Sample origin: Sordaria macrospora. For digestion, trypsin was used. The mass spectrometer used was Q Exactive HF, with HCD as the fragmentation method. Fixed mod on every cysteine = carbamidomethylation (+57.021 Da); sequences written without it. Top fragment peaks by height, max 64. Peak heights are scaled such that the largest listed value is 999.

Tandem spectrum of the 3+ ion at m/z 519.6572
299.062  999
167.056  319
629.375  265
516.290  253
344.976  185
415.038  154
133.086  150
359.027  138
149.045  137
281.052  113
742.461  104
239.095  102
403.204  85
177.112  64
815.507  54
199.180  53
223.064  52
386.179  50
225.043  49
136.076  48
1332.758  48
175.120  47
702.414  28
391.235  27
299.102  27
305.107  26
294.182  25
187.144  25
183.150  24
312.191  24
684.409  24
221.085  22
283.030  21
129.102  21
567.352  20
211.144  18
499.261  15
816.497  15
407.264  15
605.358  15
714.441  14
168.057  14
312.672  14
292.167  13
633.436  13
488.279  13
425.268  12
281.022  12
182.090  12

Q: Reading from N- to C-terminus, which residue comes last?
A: Residue: arginine (R).

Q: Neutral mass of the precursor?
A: The m/z less the proton mass (1.00728), all multiplied by 3, is 1555.950 Da.

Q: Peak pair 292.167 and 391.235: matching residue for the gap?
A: A gap of 99.068 fits valine (V), residue mass 99.068.

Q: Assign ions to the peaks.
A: 175.120 y1+, 403.204 y3+, 516.290 y4+, 629.375 y5+, 742.461 y6+, 292.167 b2+, 391.235 b3+, 488.279 b4+, 702.414 b6+, 815.507 b7+, 386.179 y3-NH3+, 499.261 y4-NH3+, 684.409 b6-H2O+, 294.182 PIT-H2O internal, 312.191 PIT internal, 136.076 imm(Y)

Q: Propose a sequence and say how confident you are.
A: YKVPITILLINNR
Posterior probability: 0.99

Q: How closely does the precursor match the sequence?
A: A theoretical m/z of 519.6556 puts the error at +3.1 ppm.

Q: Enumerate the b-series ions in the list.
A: b2, b3, b4, b6 and b7.

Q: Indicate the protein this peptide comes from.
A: Pyruvate decarboxylase (SMACR_03633, A0A8S9A2M8), residues 272 to 284.